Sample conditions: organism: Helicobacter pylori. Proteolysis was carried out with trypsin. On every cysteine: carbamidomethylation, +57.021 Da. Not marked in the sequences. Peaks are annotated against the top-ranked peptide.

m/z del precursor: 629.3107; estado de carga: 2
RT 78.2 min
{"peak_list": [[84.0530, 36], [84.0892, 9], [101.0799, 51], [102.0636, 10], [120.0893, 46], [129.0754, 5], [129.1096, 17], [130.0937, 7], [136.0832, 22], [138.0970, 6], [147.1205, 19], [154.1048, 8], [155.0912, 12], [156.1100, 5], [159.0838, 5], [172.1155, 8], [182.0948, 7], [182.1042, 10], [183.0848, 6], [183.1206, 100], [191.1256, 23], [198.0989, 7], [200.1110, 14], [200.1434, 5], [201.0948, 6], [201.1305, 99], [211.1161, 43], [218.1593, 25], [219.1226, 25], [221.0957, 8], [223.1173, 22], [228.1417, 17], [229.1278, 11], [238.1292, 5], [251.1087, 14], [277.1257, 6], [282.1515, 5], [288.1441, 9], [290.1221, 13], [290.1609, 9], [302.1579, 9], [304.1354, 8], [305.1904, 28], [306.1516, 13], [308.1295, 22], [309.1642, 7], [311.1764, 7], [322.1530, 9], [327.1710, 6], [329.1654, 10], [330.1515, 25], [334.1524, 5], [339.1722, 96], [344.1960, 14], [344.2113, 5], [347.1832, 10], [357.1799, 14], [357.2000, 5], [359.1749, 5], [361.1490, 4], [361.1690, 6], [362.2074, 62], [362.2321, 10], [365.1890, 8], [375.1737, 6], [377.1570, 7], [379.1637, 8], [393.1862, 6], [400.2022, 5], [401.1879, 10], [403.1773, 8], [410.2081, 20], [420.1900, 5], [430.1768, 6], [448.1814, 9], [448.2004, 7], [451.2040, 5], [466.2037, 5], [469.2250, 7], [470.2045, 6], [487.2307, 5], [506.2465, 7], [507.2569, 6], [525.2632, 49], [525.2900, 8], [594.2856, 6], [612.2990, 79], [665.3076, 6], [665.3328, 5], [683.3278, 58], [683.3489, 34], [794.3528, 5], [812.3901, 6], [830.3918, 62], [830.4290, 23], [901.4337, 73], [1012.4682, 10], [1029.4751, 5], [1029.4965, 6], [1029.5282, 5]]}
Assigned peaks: 362.2074 [y4] | 525.2632 [y5 +Y] | 612.2990 [y6 +S] | 683.3278 [y7 +A] | 830.3918 [y8 +F] | 901.4337 [y9 +A] | 1029.4965 [y10 +Q] | 357.1799 [b3 +EVQ] | 344.1960 [y4-H2O] | 507.2569 [y5-H2O] | 594.2856 [y6-H2O] | 665.3328 [y7-H2O] | 812.3901 [y8-H2O] | 1012.4682 [y10-NH3] | 506.2465 [y10-H2O(2+)] | 339.1722 [b3-H2O] | 410.2081 [b4-H2O]
Assignment: EVQAFASYGSAK
Confidence in the match: 99%
Runners-up: none in contention
Modified residues: none; Precursor mass error: +2.5 ppm; Observed mass: 1256.607 Da; Stretches of unproven order: E1-V2, G9-K12